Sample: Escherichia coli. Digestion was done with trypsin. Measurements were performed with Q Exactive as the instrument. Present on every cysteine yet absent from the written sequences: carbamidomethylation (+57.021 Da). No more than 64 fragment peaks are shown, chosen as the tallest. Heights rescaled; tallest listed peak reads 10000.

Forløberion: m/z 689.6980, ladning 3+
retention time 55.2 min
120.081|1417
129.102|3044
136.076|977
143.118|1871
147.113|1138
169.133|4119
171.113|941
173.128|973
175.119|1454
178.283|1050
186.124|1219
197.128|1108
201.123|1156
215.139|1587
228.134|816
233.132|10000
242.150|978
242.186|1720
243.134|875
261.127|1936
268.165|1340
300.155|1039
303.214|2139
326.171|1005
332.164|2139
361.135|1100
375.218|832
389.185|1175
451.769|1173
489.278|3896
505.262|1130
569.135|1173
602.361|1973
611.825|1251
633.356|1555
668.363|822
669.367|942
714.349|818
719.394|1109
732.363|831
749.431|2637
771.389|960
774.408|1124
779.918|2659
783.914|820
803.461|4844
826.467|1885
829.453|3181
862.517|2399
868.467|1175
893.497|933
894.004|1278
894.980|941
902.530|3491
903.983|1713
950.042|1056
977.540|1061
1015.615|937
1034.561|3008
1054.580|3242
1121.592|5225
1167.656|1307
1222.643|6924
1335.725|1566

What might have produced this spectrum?
M[Oxidation]IAGLETITSGDLFIGEKR - 0.99

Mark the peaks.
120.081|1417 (imm. F)
129.102|3044 (?)
136.076|977 (?)
143.118|1871 (internal GL-CO)
147.113|1138 (?)
169.133|4119 (?)
171.113|941 (internal GL)
173.128|973 (?)
175.119|1454 (y1)
178.283|1050 (?)
186.124|1219 (?)
197.128|1108 (b2-CH4SO)
201.123|1156 (?)
215.139|1587 (internal TI)
228.134|816 (?)
233.132|10000 (a2)
242.150|978 (internal IAG)
242.186|1720 (?)
243.134|875 (internal LE)
261.127|1936 (b2)
268.165|1340 (b3-CH4SO)
300.155|1039 (internal GLE)
303.214|2139 (y2)
326.171|1005 (?)
332.164|2139 (b3)
361.135|1100 (internal TSGD)
375.218|832 (y6++)
389.185|1175 (b4)
451.769|1173 (?)
489.278|3896 (y4)
505.262|1130 (?)
569.135|1173 (?)
602.361|1973 (y5)
611.825|1251 (y11++)
633.356|1555 (?)
668.363|822 (y12++)
669.367|942 (?)
714.349|818 (b7-H2O)
719.394|1109 (?)
732.363|831 (b7)
749.431|2637 (y6)
771.389|960 (?)
774.408|1124 (y14-H2O++)
779.918|2659 (?)
783.914|820 (?)
803.461|4844 (?)
826.467|1885 (?)
829.453|3181 (?)
862.517|2399 (y7)
868.467|1175 (y16++)
893.497|933 (?)
894.004|1278 (?)
894.980|941 (y17-H2O++)
902.530|3491 (?)
903.983|1713 (y17++)
950.042|1056 (?)
977.540|1061 (y8)
1015.615|937 (?)
1034.561|3008 (y9)
1054.580|3242 (?)
1121.592|5225 (y10)
1167.656|1307 (?)
1222.643|6924 (y11)
1335.725|1566 (y12)

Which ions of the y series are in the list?
y1, y2, y4, y5, y6, y7, y8, y9, y10, y11, y12, y16 and y17.

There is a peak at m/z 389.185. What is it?
The peak at m/z 389.185 is assigned to b4, which represents the first 4 residues (MIAG), charge 1+.